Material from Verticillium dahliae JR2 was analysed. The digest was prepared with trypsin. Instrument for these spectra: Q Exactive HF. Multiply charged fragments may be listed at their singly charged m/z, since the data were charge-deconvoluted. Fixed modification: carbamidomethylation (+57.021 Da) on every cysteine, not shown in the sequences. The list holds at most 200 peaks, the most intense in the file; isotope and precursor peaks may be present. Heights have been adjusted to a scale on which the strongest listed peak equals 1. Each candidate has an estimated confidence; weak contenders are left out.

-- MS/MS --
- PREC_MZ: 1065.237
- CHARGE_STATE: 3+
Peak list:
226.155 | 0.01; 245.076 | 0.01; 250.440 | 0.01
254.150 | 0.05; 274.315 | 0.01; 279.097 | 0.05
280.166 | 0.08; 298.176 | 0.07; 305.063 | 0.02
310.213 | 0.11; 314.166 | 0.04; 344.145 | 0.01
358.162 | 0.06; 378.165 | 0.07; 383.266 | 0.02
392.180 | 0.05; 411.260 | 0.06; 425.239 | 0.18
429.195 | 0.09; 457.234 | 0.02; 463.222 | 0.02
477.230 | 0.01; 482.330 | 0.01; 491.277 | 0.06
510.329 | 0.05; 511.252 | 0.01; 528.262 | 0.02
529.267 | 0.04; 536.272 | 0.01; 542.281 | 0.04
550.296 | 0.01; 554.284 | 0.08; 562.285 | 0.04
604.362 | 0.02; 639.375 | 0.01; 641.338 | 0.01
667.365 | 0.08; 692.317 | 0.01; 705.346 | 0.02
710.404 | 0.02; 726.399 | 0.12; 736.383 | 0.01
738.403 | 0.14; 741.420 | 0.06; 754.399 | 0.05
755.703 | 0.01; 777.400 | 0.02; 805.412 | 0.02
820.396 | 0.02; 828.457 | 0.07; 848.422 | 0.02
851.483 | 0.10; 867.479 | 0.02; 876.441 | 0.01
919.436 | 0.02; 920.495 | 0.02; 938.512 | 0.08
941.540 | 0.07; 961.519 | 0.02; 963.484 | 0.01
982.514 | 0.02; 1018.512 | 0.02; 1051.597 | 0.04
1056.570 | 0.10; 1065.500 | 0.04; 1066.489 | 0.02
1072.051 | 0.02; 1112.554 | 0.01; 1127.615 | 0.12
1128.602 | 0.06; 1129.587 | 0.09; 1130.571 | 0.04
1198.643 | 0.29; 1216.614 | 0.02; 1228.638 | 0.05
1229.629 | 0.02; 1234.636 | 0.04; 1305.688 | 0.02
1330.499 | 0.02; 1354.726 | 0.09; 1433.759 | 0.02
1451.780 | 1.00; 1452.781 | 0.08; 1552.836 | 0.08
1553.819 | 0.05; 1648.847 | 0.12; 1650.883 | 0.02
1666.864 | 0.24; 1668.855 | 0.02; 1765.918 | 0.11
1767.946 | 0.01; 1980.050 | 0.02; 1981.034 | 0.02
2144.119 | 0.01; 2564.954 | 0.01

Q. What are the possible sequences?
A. {"LSPLVDELALYDVVNTPGVAADLSHISSVAK": 0.99}

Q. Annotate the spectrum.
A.
* 1451.780 = y15
* 1198.643 = y12
* 1666.864 = y17
* 425.239 = internal-PLVD
* 726.399 = y15 2+
* 1127.615 = y11
* 1648.847 = y17-H2O
* 1765.918 = y18
* 310.213 = internal-PLV
* 1056.570 = y10
* 429.195 = internal-DELA
* 1354.726 = y14
* 1552.836 = y16
* 938.512 = b9
* 554.284 = internal-PLVDE
* 1452.781 = y15 iso1
* 667.365 = internal-PLVDEL
* 280.166 = b3-H2O
* 378.165 = internal-YDV
* 828.457 = y8
* 941.540 = y9
* 298.176 = b3
* 491.277 = y5
* 411.260 = b4
* 741.420 = y7
* 1128.602 = y22 2+
* 358.162 = internal-DEL
* 279.097 = internal-YD
* 754.399 = b7
* 254.150 = internal-PGV
* 510.329 = b5
* 392.180 = internal-LYD
* 1051.597 = b10
* 463.222 = internal-ALYD
* 1433.759 = y15-H2O
* 920.495 = b9-H2O
* 1980.050 = y20
* 604.362 = y6
* 383.266 = a4
* 1072.051 = y21 2+
* 867.479 = b8
* 511.252 = internal-PGVAAD
* 344.145 = internal-VDE
* 482.330 = a5
* 736.383 = b7-H2O
* 245.076 = internal-DE

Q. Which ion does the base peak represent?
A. m/z 1451.780 is assigned as y15, that is, the last 15 residues (PGVAADLSHISSVAK), charge 1+.

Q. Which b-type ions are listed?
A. b3, b4, b5, b7, b8, b9 and b10.

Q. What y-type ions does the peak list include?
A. y5, y6, y7, y8, y9, y10, y11, y12, y14, y15, y16, y17, y18, y20, y21 and y22.